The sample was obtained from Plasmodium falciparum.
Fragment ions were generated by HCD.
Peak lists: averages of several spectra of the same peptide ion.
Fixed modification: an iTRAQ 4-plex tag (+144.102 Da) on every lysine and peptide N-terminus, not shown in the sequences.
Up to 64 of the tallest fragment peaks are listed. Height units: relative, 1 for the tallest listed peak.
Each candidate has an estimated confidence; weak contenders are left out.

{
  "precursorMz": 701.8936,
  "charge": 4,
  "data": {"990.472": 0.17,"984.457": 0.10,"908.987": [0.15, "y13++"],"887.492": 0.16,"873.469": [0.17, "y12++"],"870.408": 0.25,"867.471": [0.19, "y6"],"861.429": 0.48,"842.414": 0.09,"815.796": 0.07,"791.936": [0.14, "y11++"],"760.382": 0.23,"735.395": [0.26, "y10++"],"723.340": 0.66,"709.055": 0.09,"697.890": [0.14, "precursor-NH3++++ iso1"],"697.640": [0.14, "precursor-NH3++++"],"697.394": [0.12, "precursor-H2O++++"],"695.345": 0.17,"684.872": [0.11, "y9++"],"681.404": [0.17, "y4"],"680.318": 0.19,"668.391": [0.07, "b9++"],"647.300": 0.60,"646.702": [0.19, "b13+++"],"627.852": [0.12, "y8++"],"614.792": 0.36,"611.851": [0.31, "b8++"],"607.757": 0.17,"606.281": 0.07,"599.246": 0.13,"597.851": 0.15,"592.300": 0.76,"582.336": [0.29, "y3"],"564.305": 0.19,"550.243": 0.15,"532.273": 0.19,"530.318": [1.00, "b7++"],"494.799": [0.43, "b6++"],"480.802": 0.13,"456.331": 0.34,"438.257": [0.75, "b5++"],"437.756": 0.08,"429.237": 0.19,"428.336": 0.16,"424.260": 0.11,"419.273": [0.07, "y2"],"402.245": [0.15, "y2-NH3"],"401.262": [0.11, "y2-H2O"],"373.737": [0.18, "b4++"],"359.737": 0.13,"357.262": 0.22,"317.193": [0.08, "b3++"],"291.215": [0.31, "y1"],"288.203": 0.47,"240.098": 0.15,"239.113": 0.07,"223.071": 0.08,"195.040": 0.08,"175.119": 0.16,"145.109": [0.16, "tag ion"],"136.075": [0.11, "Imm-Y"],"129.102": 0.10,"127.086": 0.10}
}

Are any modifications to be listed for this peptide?
No reportable modification.

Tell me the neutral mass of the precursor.
The expression (m/z − 1.00728) × 4 evaluates to 2803.545 Da.

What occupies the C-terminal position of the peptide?
Residue: lysine (K).

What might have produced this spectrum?
- SEKIELAYLTNKDGEVYQK, probability 99%

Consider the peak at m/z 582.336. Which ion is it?
The signal at m/z 582.336 is annotated y3: the last 3 residues (YQK), charge 1+.

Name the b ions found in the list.
b3, b4, b5, b6, b7, b8, b9 and b13.